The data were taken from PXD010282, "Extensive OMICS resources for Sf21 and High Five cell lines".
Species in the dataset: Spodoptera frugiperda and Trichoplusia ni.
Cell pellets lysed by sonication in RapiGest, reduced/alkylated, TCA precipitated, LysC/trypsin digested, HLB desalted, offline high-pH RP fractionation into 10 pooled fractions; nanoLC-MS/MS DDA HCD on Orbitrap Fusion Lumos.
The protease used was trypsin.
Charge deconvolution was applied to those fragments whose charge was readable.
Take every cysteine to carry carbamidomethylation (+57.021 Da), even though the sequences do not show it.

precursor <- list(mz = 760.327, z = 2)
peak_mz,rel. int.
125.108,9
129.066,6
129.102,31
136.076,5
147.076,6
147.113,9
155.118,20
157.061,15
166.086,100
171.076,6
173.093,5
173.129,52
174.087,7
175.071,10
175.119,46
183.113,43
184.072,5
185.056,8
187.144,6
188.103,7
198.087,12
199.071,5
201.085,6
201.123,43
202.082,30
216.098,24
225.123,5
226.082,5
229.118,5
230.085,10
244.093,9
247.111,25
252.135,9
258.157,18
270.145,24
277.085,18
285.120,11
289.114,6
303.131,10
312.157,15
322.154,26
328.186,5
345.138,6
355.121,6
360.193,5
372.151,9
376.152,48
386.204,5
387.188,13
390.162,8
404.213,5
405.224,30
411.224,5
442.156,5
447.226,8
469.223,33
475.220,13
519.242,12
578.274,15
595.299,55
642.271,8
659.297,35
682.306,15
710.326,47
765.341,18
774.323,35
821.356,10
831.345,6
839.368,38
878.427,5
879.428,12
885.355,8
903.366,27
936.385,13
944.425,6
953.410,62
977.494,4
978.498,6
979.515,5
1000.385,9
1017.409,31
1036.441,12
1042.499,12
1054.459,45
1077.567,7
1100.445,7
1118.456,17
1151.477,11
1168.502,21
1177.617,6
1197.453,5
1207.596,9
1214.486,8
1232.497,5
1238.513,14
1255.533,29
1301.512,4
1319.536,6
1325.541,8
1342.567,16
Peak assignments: 953.410 [y7-CH4SO+], 595.299 [y4-CH4SO+], 173.129 [a2+], 710.326 [y5-CH4SO+], 175.119 [y1+], 1054.459 [y8-CH4SO+], 183.113 [b2-H2O+], 201.123 [b2+], 839.368 [y6-CH4SO+], 774.323 [y5+], 659.297 [y4+], 469.223 [y3+], 1017.409 [y7+], 405.224 [y3-CH4SO+], 1255.533 [y10-CH4SO+], 903.366 [y6+], 322.154 [y2+], 270.145 [b3-H2O+], 1168.502 [y9-CH4SO+], 258.157 [y2-CH4SO+], 1118.456 [y8+], 1342.567 [y11-CH4SO+], 285.120 [int SNT-H2O], 303.131 [int SNT], 1000.385 [y7-NH3+], 390.162 [int SSNT], 885.355 [y6-H2O+], 1214.486 [y9-H2O+], 642.271 [y4-NH3+], 1100.445 [y8-H2O+], 289.114 [int SSN], 345.138 [int TNE], 1319.536 [y10+], 1232.497 [y9+], 1301.512 [y10-H2O+]
Proposed peptide: LSSNTNEDW[Trp->Kynurenin]FM[Oxidation]R 90%
PTMs: oxidation to kynurenine on W9 and oxidation on M11 | Molecular formula: C63H94N18O24S | Monoisotopic mass: 1518.6409 Da | Share of listed intensity explained: 53% | Cleavages seen: 10 of 11 | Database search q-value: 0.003 | Protein match: Eukaryotic translation initiation factor 4 gamma 3 isoform X1 (LOC118281452, A0A9R0DKE6) | Species: Spodoptera frugiperda | Neutral mass: 1518.639 Da | Residues whose order the peaks leave open: L1-S2